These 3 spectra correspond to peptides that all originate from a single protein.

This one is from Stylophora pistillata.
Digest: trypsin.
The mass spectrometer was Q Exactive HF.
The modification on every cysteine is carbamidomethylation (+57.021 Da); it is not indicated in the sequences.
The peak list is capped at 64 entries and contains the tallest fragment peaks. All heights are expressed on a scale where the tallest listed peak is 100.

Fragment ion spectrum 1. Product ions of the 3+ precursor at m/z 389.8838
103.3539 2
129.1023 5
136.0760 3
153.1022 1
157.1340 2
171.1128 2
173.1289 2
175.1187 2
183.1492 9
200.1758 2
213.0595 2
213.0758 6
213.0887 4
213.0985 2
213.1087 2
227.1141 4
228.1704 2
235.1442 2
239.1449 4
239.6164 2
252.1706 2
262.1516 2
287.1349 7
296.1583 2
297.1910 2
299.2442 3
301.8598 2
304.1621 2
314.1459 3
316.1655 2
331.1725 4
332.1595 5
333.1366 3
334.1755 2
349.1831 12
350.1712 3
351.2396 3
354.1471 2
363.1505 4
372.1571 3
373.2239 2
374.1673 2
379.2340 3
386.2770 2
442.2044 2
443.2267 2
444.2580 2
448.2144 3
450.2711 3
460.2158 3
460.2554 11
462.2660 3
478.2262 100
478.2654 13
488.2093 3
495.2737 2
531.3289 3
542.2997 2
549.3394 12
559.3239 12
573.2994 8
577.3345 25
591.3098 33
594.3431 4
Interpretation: KVYSVLSSRE [0.98]
Assigned peaks: 136.0760 Imm-Y, 200.1758 a2, 228.1704 b2, 239.6164 y4^2+, 287.1349 y2-NH3, 296.1583 y5^2+, 304.1621 y2, 331.1725 int SSR, 332.1595 int VYS-H2O, 350.1712 int VYS, 373.2239 b3-H2O, 374.1673 y3-NH3, 444.2580 int LSSR, 450.2711 a4, 460.2158 y4-H2O, 460.2554 b4-H2O, 478.2262 y4, 478.2654 b4, 549.3394 a5, 559.3239 b5-H2O, 573.2994 y5-H2O, 577.3345 b5, 591.3098 y5

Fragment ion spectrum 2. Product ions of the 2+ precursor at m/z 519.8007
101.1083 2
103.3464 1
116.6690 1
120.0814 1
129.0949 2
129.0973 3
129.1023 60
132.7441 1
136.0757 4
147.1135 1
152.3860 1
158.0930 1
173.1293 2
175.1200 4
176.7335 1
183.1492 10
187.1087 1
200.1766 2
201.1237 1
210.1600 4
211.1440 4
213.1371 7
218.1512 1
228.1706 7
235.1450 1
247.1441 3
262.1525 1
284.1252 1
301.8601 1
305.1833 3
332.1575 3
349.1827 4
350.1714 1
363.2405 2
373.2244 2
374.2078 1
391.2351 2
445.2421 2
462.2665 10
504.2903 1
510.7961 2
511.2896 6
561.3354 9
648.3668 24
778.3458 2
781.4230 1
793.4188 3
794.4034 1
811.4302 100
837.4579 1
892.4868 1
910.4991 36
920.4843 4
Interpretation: KVYSVLSSR [0.99]
Assigned peaks: 101.1083 a1, 136.0757 Imm-Y, 158.0930 y1-NH3, 173.1293 int LS-CO, 175.1200 y1, 187.1087 int SV, 200.1766 a2, 201.1237 int LS, 210.1600 b2-H2O, 211.1440 b2-NH3, 228.1706 b2, 262.1525 y2, 332.1575 y3-NH3, 349.1827 y3, 350.1714 int VYS, 363.2405 a3, 373.2244 b3-H2O, 374.2078 b3-NH3, 391.2351 b3, 445.2421 y4-NH3, 462.2665 y4, 510.7961 precursor-H2O^2+, 511.2896 precursor-NH3^2+, 561.3354 y5, 648.3668 y6, 793.4188 y7-H2O, 794.4034 y7-NH3, 811.4302 y7, 892.4868 y8-H2O, 910.4991 y8

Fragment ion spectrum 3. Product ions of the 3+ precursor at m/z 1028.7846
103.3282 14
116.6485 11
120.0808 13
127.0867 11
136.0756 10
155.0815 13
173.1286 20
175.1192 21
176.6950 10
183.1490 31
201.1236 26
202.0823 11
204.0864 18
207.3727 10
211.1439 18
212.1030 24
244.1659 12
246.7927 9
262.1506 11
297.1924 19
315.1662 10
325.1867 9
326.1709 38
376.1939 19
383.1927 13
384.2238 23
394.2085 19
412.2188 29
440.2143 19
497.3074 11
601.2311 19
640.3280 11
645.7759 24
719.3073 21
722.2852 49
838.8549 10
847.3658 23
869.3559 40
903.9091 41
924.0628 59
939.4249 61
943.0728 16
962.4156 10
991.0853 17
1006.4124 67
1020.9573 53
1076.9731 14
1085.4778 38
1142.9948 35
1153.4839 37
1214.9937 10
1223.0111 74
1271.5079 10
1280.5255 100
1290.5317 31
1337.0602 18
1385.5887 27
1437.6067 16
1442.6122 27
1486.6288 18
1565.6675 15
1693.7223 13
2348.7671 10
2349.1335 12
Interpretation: LSGGPLDCDEYALQQFHFHFGCENSR [0.99]
Assigned peaks: 120.0808 Imm-F, 127.0867 int GP-CO, 136.0756 Imm-Y, 155.0815 int GP, 173.1286 a2, 175.1192 y1, 183.1490 int PL-CO, 201.1236 b2, 202.0823 int NS, 211.1439 int PL, 212.1030 int GGP, 262.1506 y2, 315.1662 b4, 325.1867 int GGPL, 326.1709 int PLD, 376.1939 y3, 383.1927 int GPLD, 384.2238 a5, 394.2085 b5-H2O, 412.2188 b5, 601.2311 int PLDCD, 640.3280 b7, 645.7759 y10^2+, 719.3073 y11^2+, 722.2852 y6, 838.8549 y13-NH3^2+, 847.3658 y13^2+, 869.3559 y7, 903.9091 y14^2+, 939.4249 y15^2+, 943.0728 y23^3+, 991.0853 y25^3+, 1006.4124 y8, 1020.9573 y16^2+, 1076.9731 y17-NH3^2+, 1085.4778 y17^2+, 1142.9948 y18^2+, 1153.4839 y9, 1223.0111 y19^2+, 1271.5079 y20-H2O^2+, 1280.5255 y20^2+, 1290.5317 y10, 1337.0602 y21^2+, 1385.5887 y22^2+, 1437.6067 y11, 1442.6122 y24^2+, 1565.6675 y12, 1693.7223 y13

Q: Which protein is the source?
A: carbonic anhydrase (CA2, C0IX24).

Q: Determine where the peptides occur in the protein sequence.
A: LSGGPLDCDEYALQQFHFHFGCENSR (97-122), KVYSVLSSR (307-315), KVYSVLSSRE (307-316).

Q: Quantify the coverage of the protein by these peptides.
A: 36 of 316 amino acid residues (11%).